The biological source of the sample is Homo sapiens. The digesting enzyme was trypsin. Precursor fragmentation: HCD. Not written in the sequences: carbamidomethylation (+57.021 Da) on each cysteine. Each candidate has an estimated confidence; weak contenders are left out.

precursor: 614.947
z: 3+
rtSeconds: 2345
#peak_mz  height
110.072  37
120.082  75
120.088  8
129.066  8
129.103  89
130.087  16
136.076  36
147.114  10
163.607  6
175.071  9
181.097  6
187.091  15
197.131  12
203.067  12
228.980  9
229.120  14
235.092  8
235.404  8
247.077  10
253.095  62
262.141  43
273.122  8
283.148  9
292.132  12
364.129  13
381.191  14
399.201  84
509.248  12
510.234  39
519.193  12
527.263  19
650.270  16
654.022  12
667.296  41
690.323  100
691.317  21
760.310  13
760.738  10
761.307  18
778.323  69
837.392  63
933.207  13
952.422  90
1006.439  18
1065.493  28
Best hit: KMMDSGQIDFYQHDK
Probability: 0.99
Modifications: none
Elemental formula: C79H119N21O26S2
Matched intensity: 82%
Protein: Glucocorticoid modulatory element-binding protein 1 (GMEB1, Q9Y692)
Protein positions: 158-172
Identified fragments:
immonium H: 110.07
immonium F: 120.08
y1-H2O+: 129.10
y1-NH3+: 130.09
immonium Y: 136.08
y1+: 147.11
internal DS-CO: 175.07
b3-H2O++: 187.09
internal DS: 203.07
internal ID: 229.12
internal MD: 247.08
internal HD: 253.10
y2+: 262.14
internal SGQ: 273.12
internal YQ: 292.13
y3-H2O+: 381.19
y3+: 399.20
y4-H2O+: 509.25
y4-NH3+: 510.23
y4+: 527.26
b6+: 650.27
y5+: 690.32
b7-H2O+: 760.31
b7-NH3+: 761.31
b7+: 778.32
y6+: 837.39
y7+: 952.42
b9+: 1006.44